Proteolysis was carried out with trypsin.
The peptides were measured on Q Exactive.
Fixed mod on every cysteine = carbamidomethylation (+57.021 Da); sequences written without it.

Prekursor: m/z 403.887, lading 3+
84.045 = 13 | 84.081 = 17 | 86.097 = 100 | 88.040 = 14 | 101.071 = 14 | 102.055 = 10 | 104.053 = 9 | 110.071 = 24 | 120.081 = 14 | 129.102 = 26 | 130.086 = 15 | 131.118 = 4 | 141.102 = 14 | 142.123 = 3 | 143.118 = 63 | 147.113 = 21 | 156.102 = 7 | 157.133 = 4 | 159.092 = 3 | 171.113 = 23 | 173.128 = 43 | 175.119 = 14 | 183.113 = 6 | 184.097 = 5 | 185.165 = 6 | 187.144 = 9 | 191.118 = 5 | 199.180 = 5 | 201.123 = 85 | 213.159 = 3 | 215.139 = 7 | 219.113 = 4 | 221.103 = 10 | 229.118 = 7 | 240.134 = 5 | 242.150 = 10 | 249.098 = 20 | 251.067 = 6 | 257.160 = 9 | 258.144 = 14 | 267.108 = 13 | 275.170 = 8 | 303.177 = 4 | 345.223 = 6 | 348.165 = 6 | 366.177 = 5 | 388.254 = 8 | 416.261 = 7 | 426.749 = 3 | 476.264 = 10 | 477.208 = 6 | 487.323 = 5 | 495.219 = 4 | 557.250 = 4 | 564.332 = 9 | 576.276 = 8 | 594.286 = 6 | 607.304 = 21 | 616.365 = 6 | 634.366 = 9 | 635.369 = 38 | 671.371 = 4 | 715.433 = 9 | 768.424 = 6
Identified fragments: 86.097 imm(L/I); 201.123 a2+; 129.102 y1-H2O+; 110.071 imm(H); 147.113 y1+; 84.081 imm(K-NH3); 130.086 y1-NH3+; 101.071 imm(Q); 88.040 a1+; 258.144 y2-NH3+; 84.045 imm(E-H2O); 102.055 imm(E); 257.160 y2-H2O+; 715.433 y6+; 576.276 b5-H2O+; 275.170 y2+; 388.254 y3+; 229.118 b2+; 594.286 b5+; 616.365 y5+; 348.165 int EHV-H2O; 477.208 b4-H2O+; 487.323 y4+; 366.177 int EHV; 495.219 b4+; 426.749 y7++
Proposed sequence: DLEHVEVLQK
ID confidence: 99%
Mods: none | Chemical formula: C53H88N14O18 | Theoretical neutral mass: 1208.6401 Da | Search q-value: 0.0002 | Residues the ladder does not order: D1-L2